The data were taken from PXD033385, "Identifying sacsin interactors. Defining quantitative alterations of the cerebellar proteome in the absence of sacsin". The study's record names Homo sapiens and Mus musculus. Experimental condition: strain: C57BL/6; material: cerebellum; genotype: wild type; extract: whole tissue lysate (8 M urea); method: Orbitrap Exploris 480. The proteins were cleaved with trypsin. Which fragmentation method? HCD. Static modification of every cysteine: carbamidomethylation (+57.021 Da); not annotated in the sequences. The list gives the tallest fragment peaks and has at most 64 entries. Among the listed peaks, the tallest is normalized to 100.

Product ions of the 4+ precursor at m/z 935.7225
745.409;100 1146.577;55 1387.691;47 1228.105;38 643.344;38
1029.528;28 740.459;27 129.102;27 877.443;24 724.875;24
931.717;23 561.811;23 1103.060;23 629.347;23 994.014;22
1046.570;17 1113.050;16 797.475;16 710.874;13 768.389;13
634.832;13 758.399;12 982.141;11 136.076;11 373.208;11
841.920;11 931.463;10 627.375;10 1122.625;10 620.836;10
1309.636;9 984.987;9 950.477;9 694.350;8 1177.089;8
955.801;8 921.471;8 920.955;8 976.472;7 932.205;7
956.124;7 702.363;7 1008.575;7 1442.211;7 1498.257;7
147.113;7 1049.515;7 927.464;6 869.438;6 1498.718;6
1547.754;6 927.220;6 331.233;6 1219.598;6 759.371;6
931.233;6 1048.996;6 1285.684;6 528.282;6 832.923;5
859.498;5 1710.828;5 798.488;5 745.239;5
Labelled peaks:
mz,ion
147.113,y1 +K
331.233,y3 +LA
745.409,y7
373.208,y7 2+
1046.570,y10 +STI
1387.691,y13 +PED
694.350,y13 2+
758.399,y14 2+ +K
950.477,y17 2+ +QQQ
994.014,y18 2+ +S
1029.528,y19 2+ +A
1103.060,y20 2+ +F
1146.577,y21 2+ +S
1228.105,y22 2+ +Y
1309.636,y23 2+ +Y
627.375,b5
740.459,b6 +L
797.475,b7 +G
1008.575,b9 +PN
1122.625,b10 +N
561.811,b10 2+
1285.684,b11 +Y
643.344,b11 2+
724.875,b12 2+ +Y
768.389,b13 2+ +S
841.920,b14 2+ +F
877.443,b15 2+ +A
920.955,b16 2+ +S
984.987,b17 2+ +Q
1113.050,b19 2+ +QQ
1177.089,b20 2+ +K
1498.257,b26 2+
129.102,y1-H2O
1219.598,y22-NH3 2+
634.832,b11-NH3 2+
832.923,b14-H2O 2+
976.472,b17-NH3 2+
931.233,precursor-H2O 4+
931.463,precursor-NH3 4+
136.076,immonium Y
931.717,precursor-NH3 4+ isotope
Peptide candidates:
* KRGWVLGPNNYYSFASQQQKPEDSTIPSTELAK (0.99)
PTMs: none
Elemental formula: C167H255N45O53
Calculated mass: 3738.8642 Da
Error: -0.9 ppm
Matched intensity: 81%
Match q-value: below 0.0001